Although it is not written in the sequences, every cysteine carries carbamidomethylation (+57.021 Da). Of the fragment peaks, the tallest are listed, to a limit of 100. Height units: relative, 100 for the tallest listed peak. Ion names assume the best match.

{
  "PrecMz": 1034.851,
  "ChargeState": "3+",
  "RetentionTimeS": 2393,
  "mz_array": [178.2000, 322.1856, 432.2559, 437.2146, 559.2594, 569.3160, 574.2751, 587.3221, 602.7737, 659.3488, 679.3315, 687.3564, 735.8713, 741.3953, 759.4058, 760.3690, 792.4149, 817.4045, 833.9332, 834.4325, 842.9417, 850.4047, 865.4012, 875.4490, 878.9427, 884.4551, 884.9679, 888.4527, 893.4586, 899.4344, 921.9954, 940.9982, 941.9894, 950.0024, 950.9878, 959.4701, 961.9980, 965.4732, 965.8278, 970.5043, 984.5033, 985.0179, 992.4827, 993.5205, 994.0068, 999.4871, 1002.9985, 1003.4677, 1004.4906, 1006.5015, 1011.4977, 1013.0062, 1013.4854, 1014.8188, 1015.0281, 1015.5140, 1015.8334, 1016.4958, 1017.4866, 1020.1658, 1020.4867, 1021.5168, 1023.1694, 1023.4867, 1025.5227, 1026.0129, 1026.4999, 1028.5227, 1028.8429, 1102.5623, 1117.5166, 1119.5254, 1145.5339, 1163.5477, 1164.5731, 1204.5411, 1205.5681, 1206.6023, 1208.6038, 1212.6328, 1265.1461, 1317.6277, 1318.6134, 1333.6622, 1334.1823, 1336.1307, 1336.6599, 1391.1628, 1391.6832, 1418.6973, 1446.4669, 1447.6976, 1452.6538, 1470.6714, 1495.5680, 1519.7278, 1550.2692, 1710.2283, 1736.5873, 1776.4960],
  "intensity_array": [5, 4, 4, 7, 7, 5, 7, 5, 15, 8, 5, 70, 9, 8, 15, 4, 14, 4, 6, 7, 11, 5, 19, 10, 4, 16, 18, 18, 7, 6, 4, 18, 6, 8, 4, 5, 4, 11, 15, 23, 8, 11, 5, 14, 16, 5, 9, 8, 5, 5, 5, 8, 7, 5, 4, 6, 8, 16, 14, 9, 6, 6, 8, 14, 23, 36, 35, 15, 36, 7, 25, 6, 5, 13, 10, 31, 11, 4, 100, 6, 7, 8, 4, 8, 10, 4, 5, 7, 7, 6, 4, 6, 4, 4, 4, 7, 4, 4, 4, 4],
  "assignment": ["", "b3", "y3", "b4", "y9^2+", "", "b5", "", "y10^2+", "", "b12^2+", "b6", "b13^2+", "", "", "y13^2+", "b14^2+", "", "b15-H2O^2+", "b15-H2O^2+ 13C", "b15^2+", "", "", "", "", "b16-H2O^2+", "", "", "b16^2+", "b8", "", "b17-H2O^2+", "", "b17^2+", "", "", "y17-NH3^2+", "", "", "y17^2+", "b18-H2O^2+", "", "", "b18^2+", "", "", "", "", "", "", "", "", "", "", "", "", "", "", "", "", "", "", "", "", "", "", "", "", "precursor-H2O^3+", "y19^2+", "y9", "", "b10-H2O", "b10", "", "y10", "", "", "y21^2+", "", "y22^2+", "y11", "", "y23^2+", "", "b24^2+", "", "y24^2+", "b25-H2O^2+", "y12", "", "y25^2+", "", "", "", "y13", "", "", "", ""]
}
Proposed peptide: AHLDHIPDYTPPLLTTISPEQESDERK, 99%
Theoretical neutral mass: 3101.5306 Da; Bonds covered: 15 of 26; Order taken from the database: A1-H2, P7-D8, Y9-T10, P19-D24, E25-K27

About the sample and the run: Conditions of this sample: run type: standard. Fragmentation method: HCD. Sample: chemically synthesised peptides.